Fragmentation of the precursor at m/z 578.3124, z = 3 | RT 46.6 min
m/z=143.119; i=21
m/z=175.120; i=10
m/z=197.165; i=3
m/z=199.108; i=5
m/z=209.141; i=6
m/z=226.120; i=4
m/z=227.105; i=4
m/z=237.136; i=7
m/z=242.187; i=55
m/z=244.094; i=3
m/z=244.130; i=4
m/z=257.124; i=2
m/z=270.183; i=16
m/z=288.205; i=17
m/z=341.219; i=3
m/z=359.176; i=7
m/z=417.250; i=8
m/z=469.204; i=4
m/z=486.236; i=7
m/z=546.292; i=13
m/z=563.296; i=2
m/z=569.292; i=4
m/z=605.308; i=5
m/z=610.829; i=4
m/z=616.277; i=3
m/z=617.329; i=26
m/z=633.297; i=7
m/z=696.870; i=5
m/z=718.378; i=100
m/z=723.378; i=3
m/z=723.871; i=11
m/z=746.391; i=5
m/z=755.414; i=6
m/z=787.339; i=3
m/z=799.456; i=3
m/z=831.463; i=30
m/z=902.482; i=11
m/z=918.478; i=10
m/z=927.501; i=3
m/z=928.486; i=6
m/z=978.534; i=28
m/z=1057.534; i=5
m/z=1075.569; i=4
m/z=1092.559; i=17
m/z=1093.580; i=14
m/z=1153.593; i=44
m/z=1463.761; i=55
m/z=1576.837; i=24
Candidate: [Carbamidomethyl]-VLAGDKNFITAEELR
Conf.: fairly high
Modified residues: carbamidomethylation on the N-terminus
Elemental formula: C76H125N21O25
Theoretical neutral mass: 1731.9155 Da
Mass error: -0.1 ppm
Intensity explained: 70%
Bond coverage: 13 of 14
Neutral mass: 1731.915 Da
Stretches of unproven order: G4-D5
Annotation: 175.120: y1, 242.187: a2, 244.094: internal AGD, 244.130: internal DK, 270.183: b2, 288.205: y2, 341.219: b3, 417.250: y3, 546.292: y4, 610.829: y10 2+, 617.329: y5, 696.870: y12 2+, 718.378: y6, 723.378: b13 2+, 723.871: y13-NH3 2+, 755.414: b7, 831.463: y7, 902.482: b8, 978.534: y8, 1092.559: y9, 1463.761: y13, 1576.837: y14

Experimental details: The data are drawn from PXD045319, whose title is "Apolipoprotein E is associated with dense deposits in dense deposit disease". Sample origin: Homo sapiens. The study compares the glomerular proteome of two forms of C3 glomerulopathy, dense deposit disease and C3 glomerulonephritis, to explain why deposits appear dense only in dense deposit disease. Glomeruli were laser-microdissected from kidney biopsies of patient cases and controls and analysed by label-free LC-MS/MS. Sample details: material: laser-microdissected glomeruli (FFPE kidney biopsy); clinical group: dense deposit disease. Enzyme: trypsin.